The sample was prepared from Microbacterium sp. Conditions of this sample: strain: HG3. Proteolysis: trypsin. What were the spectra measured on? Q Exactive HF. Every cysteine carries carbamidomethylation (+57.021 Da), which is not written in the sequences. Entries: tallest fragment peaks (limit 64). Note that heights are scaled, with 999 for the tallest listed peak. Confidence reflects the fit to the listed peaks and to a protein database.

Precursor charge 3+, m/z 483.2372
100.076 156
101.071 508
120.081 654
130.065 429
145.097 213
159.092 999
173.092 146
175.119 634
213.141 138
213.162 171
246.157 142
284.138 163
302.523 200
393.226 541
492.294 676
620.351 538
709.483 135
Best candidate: ATQEDPWQVFAR (99%)
Mods: none; Theoretical neutral mass: 1446.6892 Da; Mass error: +0.4 ppm; Bonds covered: 6 of 11
Identified fragments: 175.119 = y1 | 246.157 = y2 | 393.226 = y3 | 492.294 = y4 | 620.351 = y5 | 173.092 = b2 | 145.097 = a2 | 284.138 = internal PW | 101.071 = Q immonium | 120.081 = F immonium | 159.092 = W immonium